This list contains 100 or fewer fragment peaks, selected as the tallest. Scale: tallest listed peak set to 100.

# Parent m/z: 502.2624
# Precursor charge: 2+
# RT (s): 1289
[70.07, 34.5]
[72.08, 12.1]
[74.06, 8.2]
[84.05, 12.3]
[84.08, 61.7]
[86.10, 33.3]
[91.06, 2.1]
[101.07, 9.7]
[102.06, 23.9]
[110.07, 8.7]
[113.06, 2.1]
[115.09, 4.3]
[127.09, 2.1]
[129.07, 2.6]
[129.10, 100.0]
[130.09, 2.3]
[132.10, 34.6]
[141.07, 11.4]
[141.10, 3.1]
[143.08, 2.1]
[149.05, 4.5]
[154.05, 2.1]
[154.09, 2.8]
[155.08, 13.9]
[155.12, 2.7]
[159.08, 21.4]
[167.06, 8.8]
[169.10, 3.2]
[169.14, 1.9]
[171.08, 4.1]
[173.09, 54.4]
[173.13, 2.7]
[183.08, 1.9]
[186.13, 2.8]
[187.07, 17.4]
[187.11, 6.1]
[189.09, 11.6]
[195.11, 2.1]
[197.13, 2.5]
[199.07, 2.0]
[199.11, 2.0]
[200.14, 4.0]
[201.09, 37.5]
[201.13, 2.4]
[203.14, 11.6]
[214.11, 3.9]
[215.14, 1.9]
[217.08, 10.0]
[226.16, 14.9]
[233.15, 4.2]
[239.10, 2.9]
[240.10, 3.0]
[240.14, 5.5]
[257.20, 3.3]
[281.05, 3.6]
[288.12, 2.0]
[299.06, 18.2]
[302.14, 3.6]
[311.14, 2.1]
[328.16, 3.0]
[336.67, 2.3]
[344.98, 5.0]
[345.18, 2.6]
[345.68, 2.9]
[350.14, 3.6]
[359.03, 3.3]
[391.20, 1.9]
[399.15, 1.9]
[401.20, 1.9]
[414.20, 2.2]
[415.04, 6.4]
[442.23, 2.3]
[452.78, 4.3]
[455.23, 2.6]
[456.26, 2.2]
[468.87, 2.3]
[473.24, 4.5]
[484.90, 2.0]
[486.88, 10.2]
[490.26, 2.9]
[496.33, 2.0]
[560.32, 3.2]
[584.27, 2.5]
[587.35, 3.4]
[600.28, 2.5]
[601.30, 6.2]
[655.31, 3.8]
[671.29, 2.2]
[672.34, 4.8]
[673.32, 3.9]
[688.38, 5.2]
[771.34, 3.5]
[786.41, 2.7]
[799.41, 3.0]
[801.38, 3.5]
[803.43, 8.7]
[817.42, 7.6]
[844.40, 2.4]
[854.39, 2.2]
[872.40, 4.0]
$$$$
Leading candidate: AESEKQQAL 99%
Calculated mass: 1002.4982 Da | Mass error: +12.0 ppm | Explained intensity: 40% | Observed mass: 1002.510 Da | Order taken from the database: A1-E2, K5-Q6
Peaks accounted for: 84.05 -> immonium E-18; 84.08 -> immonium K-17; 86.10 -> immonium L/I; 101.07 -> immonium Q; 102.06 -> immonium E; 132.10 -> y1; 173.09 -> a2; 183.08 -> b2-18; 201.09 -> b2; 203.14 -> y2; 288.12 -> b3; 328.16 -> b6-18^2; 345.18 -> internal SEK; 399.15 -> b4-18; 401.20 -> b7^2; 442.23 -> y4-17; 456.26 -> internal KQQA; 473.24 -> internal SEKQ; 587.35 -> y5; 655.31 -> b6-18; 673.32 -> b6; 786.41 -> y7-17; 801.38 -> b7; 803.43 -> y7

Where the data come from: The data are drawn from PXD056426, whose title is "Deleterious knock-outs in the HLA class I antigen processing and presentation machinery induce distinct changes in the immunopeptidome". Taxon: Homo sapiens. Data were acquired on peptides that had not been treated with a protease. The instrument was Q Exactive HF, and the fragmentation method was HCD.